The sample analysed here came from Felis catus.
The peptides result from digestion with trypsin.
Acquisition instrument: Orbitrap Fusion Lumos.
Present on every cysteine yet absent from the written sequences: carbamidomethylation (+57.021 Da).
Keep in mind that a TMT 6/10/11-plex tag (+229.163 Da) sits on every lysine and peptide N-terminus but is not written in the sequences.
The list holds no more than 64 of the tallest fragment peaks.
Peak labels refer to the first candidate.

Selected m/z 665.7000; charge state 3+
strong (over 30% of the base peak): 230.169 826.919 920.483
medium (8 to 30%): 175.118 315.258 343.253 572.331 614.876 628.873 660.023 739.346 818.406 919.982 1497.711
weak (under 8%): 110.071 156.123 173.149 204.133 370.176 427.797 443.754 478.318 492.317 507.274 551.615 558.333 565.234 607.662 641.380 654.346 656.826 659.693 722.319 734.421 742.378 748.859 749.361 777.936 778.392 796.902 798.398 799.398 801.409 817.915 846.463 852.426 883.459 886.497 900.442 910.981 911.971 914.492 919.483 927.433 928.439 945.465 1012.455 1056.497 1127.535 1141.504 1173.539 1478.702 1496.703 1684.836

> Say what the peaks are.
{"y1": 175.118, "y6": 739.346, "y6^2+": 370.176, "y7": 852.426, "y8": 1012.455, "y9": 1141.504, "y11^2+": 778.392, "y12^2+": 826.919, "y12^3+": 551.615, "b1": 343.253, "b4^2+": 427.797, "b5^2+": 492.317, "b6^2+": 572.331, "b7^2+": 628.873, "b9^2+": 734.421, "b10^2+": 777.936, "b11^2+": 846.463, "b12^2+": 910.981, "y6-NH3": 722.319, "y12-H2O^2+": 817.915, "y12-NH3^2+": 818.406, "a1": 315.258, "precursor-H2O^3+": 659.693, "precursor-NH3^3+": 660.023, "int PNSHE": 565.234, "int PGKE": 641.380, "int PGKEC": 801.409, "int PGKECI": 914.492, "H immonium": 110.071, "tag ion": 230.169}

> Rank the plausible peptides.
#1 IPGKECIPNSHER	near certain